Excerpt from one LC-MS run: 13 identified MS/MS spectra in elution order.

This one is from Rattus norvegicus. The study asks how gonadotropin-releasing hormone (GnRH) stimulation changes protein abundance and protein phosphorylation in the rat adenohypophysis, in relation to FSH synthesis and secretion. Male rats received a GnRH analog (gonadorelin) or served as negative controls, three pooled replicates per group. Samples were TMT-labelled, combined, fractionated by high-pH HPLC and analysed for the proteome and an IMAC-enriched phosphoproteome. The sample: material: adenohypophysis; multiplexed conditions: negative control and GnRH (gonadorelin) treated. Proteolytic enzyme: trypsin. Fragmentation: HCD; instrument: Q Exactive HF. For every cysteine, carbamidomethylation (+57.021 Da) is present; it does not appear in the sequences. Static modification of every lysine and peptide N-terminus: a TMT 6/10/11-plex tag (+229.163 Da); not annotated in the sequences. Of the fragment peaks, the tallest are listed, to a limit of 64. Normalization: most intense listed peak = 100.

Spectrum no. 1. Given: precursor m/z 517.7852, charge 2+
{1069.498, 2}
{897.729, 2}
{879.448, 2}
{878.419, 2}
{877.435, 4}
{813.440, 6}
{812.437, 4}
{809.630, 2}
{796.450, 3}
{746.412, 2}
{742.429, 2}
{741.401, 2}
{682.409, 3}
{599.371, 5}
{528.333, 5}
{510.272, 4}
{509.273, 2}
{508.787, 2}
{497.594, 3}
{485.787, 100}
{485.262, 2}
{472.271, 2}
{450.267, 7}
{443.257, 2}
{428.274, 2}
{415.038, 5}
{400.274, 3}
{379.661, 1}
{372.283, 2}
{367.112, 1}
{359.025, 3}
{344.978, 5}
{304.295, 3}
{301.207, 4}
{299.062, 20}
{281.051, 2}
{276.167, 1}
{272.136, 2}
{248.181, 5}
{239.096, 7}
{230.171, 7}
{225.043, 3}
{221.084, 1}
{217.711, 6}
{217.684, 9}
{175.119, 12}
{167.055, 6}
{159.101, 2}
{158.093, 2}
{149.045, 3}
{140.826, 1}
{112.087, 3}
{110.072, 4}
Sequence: AVQAM[Oxidation]NR, 90%
Annotated peaks: {"y1": 175.119, "b1": 301.207, "b2": 400.274, "b3": 528.333, "b4": 599.371, "b5": 746.412, "y1-NH3": 158.093, "y2-NH3": 272.136, "b5-CH4SO": 682.409, "b6-CH4SO": 796.450, "a2": 372.283, "p-CH4SO++": 485.787, "p-NH3++": 509.273, "imm(R-NH3)": 112.087, "intact tag": 230.171}

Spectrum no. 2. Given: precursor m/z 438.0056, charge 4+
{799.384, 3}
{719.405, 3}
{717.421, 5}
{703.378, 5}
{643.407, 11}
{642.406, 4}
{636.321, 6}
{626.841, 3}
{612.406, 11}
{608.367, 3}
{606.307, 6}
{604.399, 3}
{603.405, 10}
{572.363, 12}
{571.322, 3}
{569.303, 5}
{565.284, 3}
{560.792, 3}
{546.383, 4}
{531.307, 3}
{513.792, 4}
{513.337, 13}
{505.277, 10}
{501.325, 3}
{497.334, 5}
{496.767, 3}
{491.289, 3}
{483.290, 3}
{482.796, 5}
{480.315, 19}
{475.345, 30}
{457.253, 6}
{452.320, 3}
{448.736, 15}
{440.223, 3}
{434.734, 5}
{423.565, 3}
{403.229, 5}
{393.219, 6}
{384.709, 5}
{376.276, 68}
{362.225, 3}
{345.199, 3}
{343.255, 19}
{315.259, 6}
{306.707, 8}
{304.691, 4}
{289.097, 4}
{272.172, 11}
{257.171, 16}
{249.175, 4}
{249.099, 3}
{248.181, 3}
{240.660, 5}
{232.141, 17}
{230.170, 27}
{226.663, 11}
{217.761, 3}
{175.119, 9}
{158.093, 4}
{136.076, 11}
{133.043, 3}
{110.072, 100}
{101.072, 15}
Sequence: IHQCQLQHVK, 99%
Annotated peaks: {"y1": 376.276, "y2": 475.345, "y3": 612.406, "y3++": 306.707, "y7++": 571.322, "b1": 343.255, "b2": 480.315, "b2++": 240.660, "b3": 608.367, "b3++": 304.691, "b4++": 384.709, "b5++": 448.736, "b6++": 505.277, "b7++": 569.303, "y4-NH3++": 362.225, "y6-NH3++": 482.796, "y8-NH3++": 626.841, "b5-NH3++": 440.223, "b6-NH3++": 496.767, "b7-NH3++": 560.792, "a1": 315.259, "a2": 452.320, "int(QC)": 289.097, "imm(Q)": 101.072, "imm(H)": 110.072, "imm(C(cam))": 133.043, "intact tag": 230.170}
Another precursor seems to contribute: TVAAHGGLK (3+, m/z 437.94): b3 501.325, y3 546.383, b4 572.363, y4 603.405

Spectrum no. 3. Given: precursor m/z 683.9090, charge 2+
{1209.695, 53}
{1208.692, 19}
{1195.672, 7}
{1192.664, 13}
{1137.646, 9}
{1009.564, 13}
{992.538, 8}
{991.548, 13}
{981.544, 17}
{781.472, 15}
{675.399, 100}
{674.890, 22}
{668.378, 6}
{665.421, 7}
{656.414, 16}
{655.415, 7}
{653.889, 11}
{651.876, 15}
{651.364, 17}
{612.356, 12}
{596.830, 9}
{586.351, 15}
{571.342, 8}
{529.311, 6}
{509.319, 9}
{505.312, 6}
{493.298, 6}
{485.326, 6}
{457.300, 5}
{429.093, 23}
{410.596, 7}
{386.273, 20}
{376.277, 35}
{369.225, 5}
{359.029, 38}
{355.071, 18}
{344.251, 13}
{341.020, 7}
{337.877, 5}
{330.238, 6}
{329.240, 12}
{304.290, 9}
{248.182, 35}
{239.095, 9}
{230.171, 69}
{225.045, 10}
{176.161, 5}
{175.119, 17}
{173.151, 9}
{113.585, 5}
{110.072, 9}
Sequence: RAELYEK, 99%
Annotated peaks: {"y1": 376.277, "y2": 505.312, "y3": 668.378, "y4": 781.472, "y6": 981.544, "b1": 386.273, "b2": 457.300, "b3": 586.351, "b6": 991.548, "y3-NH3": 651.364, "p-H2O++": 674.890, "p-NH3++": 675.399, "intact tag": 230.171}

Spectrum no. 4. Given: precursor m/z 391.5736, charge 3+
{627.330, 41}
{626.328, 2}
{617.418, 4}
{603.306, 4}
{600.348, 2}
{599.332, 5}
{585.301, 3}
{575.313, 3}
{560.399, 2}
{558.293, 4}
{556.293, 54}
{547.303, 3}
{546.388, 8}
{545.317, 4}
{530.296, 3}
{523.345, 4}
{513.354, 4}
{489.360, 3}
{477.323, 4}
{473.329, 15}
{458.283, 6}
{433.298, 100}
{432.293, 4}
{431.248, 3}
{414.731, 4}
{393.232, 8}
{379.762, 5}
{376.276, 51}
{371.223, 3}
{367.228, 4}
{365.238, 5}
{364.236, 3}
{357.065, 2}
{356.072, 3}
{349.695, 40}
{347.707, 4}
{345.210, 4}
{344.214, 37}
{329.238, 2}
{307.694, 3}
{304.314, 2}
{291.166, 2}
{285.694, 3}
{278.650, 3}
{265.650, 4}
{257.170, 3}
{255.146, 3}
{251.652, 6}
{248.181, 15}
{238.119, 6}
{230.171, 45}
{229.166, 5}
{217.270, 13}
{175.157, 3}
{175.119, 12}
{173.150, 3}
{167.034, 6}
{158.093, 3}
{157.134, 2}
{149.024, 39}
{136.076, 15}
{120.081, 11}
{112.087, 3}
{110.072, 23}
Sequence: NPDAIGK, 99%
Annotated peaks: {"y1": 376.276, "y2": 433.298, "y4": 617.418, "b1": 344.214, "b3": 556.293, "b4": 627.330, "a4": 599.332, "intact tag": 230.171}

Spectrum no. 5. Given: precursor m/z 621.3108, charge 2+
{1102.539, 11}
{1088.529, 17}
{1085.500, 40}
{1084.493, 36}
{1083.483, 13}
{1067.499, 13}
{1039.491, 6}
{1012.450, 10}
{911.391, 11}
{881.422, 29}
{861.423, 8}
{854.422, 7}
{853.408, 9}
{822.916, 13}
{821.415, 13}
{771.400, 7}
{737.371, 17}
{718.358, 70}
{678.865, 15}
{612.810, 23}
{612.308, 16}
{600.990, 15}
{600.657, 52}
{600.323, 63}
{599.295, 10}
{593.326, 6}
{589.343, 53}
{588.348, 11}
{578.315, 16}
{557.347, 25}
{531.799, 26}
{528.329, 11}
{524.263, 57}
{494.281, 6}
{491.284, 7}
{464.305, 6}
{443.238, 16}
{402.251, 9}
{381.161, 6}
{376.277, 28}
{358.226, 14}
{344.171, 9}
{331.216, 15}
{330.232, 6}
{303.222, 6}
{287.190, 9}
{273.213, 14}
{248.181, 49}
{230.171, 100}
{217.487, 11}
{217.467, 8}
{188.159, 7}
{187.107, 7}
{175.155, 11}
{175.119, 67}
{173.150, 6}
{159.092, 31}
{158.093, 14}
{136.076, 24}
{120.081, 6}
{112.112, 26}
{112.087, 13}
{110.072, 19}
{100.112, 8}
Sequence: TASGGDYWR, 98%
Annotated peaks: {"y1": 175.119, "y3": 524.263, "y8": 911.391, "b1": 331.216, "b2": 402.251, "b6": 718.358, "b7": 881.422, "b8": 1067.499, "y1-NH3": 158.093, "y2-NH3": 344.171, "a1": 303.222, "p-H2O++": 612.308, "imm(R-NH3)": 112.087, "imm(Y)": 136.076, "imm(W)": 159.092, "intact tag": 230.171, "p-H2O++ iso1": 612.810}

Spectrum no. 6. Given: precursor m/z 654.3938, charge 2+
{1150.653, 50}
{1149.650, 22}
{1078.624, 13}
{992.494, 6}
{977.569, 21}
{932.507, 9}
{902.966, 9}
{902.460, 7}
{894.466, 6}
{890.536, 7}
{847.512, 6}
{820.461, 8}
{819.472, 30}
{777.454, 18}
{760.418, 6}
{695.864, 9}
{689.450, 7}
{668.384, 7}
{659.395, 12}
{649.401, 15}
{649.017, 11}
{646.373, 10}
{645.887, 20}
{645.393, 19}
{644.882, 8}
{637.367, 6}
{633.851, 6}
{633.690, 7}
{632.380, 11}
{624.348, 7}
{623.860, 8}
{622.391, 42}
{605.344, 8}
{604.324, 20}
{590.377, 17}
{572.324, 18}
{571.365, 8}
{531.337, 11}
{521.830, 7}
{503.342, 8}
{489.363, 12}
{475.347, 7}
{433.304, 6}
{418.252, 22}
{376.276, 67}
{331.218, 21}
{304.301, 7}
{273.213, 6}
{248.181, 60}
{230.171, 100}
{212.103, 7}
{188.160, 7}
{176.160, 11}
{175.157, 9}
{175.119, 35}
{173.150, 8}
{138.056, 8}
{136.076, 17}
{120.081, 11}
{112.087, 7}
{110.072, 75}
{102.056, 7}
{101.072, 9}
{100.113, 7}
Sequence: TSIQCLK, 99%
Annotated peaks: {"y1": 376.276, "y2": 489.363, "y3": 649.401, "y4": 777.454, "y5": 890.536, "y6": 977.569, "b1": 331.218, "b2": 418.252, "b3": 531.337, "b4": 659.395, "b6": 932.507, "y4-NH3": 760.418, "a3": 503.342, "p-H2O++": 645.393, "p-NH3++": 645.887, "imm(Q)": 101.072, "intact tag": 230.171}

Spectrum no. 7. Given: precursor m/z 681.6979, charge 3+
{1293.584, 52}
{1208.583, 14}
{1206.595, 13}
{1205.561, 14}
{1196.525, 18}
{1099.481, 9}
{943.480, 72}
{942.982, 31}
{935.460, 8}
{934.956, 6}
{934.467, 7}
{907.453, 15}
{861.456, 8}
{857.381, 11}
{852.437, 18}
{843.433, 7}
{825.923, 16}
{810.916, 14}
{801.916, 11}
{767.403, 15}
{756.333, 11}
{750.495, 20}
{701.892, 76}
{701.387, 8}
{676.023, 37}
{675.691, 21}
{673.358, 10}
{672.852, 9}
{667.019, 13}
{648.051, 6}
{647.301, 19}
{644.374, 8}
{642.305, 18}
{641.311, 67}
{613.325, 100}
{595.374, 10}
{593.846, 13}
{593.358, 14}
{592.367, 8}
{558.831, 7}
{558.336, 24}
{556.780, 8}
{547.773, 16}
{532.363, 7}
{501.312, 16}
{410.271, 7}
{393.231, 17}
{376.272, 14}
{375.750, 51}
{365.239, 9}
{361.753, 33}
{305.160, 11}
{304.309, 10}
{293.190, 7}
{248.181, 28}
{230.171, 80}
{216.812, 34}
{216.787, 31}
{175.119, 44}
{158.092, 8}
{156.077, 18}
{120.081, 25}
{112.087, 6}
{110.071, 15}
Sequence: YKPPGNATDMSTFR, 99%
Annotated peaks: {"y1": 175.119, "y5": 641.311, "y6": 756.333, "y7": 857.381, "y10": 1099.481, "y11": 1196.525, "y12": 1293.584, "y12++": 647.301, "y13++": 825.923, "b1": 393.231, "b2": 750.495, "b2++": 375.750, "b5++": 501.312, "b6++": 558.336, "b7++": 593.846, "b8++": 644.374, "b9++": 701.892, "b10++": 767.403, "b11++": 810.916, "b12++": 861.456, "y1-NH3": 158.092, "y2-NH3": 305.160, "b11-H2O++": 801.916, "b12-H2O++": 852.437, "a1": 365.239, "p-H2O+++": 675.691, "p-NH3+++": 676.023, "imm(R-NH3)": 112.087, "imm(F)": 120.081, "intact tag": 230.171}

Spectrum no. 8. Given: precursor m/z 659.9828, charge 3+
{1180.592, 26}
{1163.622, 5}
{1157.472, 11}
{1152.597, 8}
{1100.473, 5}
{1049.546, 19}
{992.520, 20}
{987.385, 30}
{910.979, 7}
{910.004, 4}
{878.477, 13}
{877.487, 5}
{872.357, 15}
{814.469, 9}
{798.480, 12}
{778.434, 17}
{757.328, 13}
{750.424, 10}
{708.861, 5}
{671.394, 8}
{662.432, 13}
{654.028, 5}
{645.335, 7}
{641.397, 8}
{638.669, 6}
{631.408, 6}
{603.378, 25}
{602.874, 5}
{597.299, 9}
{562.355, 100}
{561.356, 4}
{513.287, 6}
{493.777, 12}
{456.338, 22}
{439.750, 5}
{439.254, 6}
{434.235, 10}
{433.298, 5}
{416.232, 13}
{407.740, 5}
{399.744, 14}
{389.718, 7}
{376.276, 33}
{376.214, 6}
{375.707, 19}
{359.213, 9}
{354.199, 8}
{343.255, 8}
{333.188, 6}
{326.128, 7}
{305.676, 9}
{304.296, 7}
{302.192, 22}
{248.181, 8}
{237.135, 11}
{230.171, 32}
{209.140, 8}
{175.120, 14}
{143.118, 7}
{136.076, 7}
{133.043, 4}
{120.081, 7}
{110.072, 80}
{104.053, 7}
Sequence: LLM[Oxidation]M[Oxidation]AGIDDCYTSAR, 99%
Annotated peaks: {"y1": 175.120, "y3": 333.188, "y4": 434.235, "y5": 597.299, "y6": 757.328, "y7": 872.357, "y8": 987.385, "y9": 1100.473, "b1": 343.255, "b2": 456.338, "b3": 603.378, "b6": 878.477, "b6-CH4SO": 814.469, "imm(M)": 104.053, "imm(C(cam))": 133.043, "imm(Y)": 136.076, "intact tag": 230.171}

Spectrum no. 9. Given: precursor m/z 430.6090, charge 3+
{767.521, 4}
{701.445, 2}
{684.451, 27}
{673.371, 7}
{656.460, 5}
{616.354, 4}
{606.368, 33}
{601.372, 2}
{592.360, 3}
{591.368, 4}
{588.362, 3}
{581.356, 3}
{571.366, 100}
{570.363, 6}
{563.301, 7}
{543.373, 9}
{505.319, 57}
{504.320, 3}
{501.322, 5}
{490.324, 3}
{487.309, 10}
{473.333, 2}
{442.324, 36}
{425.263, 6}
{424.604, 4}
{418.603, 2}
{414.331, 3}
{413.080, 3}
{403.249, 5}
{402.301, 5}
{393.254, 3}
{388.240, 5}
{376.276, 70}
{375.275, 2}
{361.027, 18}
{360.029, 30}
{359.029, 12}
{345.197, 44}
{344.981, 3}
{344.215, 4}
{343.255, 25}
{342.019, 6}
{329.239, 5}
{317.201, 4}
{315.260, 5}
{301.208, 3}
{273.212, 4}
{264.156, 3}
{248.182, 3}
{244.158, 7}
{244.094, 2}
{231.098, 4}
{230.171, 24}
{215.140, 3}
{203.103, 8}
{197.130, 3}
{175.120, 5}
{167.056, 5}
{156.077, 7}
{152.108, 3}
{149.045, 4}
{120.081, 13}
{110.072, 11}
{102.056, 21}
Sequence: LVELTEK, 99%
Annotated peaks: {"y1": 376.276, "y2": 505.319, "y3": 606.368, "b1": 343.255, "b2": 442.324, "b3": 571.366, "b4": 684.451, "y2-H2O": 487.309, "y2-H2O++": 244.158, "y3-H2O": 588.362, "y4-H2O": 701.445, "a1": 315.260, "a2": 414.331, "a3": 543.373, "a4": 656.460, "p-H2O+++": 424.604, "int(LT-H2O)": 197.130, "int(TE-CO)": 203.103, "int(LT)": 215.140, "int(TE)": 231.098, "imm(E)": 102.056, "intact tag": 230.171}

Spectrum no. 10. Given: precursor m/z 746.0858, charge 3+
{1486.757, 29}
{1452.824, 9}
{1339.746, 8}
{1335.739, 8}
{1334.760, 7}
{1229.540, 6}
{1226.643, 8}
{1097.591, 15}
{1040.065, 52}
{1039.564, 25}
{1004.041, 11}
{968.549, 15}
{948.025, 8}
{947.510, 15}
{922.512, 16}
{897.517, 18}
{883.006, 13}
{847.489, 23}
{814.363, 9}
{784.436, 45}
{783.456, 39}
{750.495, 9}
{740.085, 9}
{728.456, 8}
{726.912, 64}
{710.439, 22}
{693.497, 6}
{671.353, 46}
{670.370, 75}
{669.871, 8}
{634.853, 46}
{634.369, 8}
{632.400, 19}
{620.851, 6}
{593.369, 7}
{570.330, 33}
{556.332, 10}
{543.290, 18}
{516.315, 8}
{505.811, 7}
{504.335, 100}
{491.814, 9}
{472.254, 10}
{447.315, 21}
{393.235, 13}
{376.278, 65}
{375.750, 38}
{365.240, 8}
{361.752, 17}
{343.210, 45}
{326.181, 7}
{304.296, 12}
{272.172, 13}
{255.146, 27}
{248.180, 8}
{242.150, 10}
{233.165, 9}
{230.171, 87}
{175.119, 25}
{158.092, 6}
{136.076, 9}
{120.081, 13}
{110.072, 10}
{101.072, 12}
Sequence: YKPYEEALLQAEAPR, 99%
Annotated peaks: {"y1": 175.119, "y2": 272.172, "y3": 343.210, "y4": 472.254, "y5": 543.290, "y6": 671.353, "y7": 784.436, "y8": 897.517, "y9": 968.549, "y10": 1097.591, "y11": 1226.643, "y13": 1486.757, "y14++": 922.512, "b1": 393.235, "b2": 750.495, "b2++": 375.750, "b4++": 505.811, "b5++": 570.330, "b6++": 634.853, "b7": 1339.746, "b7++": 670.370, "b8": 1452.824, "b8++": 726.912, "b9++": 783.456, "b10++": 847.489, "b11++": 883.006, "y1-NH3": 158.092, "y2-NH3": 255.146, "y3-NH3": 326.181, "a1": 365.240, "p-H2O+++": 740.085, "int(LQ)": 242.150, "imm(Q)": 101.072, "imm(Y)": 136.076, "intact tag": 230.171}

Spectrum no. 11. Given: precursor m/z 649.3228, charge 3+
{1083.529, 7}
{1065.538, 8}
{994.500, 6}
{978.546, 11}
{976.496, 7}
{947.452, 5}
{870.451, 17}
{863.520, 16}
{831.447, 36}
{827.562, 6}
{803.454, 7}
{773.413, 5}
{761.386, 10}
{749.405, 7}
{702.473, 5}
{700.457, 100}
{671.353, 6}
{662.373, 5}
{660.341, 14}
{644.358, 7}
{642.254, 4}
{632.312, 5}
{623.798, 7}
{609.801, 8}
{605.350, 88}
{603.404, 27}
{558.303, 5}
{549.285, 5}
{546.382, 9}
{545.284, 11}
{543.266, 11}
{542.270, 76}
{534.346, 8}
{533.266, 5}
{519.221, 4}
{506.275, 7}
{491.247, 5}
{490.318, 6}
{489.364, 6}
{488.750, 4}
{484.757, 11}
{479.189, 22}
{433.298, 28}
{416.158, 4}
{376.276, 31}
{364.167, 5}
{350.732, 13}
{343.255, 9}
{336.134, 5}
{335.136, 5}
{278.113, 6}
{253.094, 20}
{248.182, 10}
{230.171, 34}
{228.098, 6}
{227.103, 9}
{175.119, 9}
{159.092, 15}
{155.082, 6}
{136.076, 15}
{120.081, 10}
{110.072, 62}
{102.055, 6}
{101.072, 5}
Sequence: CTVNGWEPEVPCLR, 90%
Annotated peaks: {"y1": 175.119, "y4": 545.284, "y5": 644.358, "y6": 773.413, "y7": 870.451, "b2": 491.247, "b5": 761.386, "b6": 947.452, "imm(E)": 102.055, "imm(W)": 159.092, "intact tag": 230.171}

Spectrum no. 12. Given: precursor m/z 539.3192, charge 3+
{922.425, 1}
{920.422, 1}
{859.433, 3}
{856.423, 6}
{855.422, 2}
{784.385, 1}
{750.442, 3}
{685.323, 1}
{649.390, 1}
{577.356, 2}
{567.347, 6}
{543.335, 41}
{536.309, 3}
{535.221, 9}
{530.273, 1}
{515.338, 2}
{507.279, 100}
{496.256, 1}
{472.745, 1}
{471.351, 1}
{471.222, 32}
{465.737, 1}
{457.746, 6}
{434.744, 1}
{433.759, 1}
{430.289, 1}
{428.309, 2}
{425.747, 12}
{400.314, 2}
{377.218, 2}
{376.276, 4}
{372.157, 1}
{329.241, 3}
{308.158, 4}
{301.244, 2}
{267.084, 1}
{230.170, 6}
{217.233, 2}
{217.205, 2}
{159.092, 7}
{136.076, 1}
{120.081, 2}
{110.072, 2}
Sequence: LSHWLTLCK, 90%
Annotated peaks: {"y1": 376.276, "y2": 536.309, "y3": 649.390, "y4": 750.442, "b2": 430.289, "b3": 567.347, "b4++": 377.218, "b5++": 433.759, "imm(H)": 110.072, "imm(W)": 159.092, "intact tag": 230.170}

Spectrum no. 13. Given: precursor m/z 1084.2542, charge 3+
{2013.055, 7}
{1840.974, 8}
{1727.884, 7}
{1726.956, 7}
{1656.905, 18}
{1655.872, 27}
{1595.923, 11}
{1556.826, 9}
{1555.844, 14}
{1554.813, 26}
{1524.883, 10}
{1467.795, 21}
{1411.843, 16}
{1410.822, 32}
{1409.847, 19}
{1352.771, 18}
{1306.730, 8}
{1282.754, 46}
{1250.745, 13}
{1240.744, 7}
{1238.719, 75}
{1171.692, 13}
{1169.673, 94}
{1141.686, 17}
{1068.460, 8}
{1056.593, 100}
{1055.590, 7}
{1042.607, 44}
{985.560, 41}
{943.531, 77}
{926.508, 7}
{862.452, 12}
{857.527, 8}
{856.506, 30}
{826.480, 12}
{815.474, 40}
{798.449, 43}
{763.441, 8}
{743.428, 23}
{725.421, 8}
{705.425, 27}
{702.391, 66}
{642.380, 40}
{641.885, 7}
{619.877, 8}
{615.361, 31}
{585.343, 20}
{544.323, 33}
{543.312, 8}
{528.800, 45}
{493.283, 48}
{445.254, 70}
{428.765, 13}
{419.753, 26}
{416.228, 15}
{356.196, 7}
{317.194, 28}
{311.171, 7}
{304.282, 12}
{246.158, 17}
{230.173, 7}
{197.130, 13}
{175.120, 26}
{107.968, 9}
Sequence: AQNVTLEAILQNATSDNPVVQLSAVQAAR, 90%
Annotated peaks: {"y1": 175.120, "y2": 246.158, "y3": 317.194, "y4": 445.254, "y5": 544.323, "y6": 615.361, "y7": 702.391, "y8": 815.474, "y9": 943.531, "y10": 1042.607, "y11": 1141.686, "y12": 1238.719, "y13": 1352.771, "y14": 1467.795, "y15": 1554.813, "y16": 1655.872, "y18": 1840.974, "b3": 543.312, "b4": 642.380, "b5": 743.428, "b6": 856.506, "b7": 985.560, "b8": 1056.593, "b9": 1169.673, "b10": 1282.754, "b11": 1410.822, "b12": 1524.883, "b13": 1595.923, "b17": 2013.055, "y8-NH3": 798.449, "y9-NH3": 926.508, "b5-H2O": 725.421, "int(PV)": 197.130, "int(NPV)": 311.171, "int(LQN)": 356.196, "intact tag": 230.173}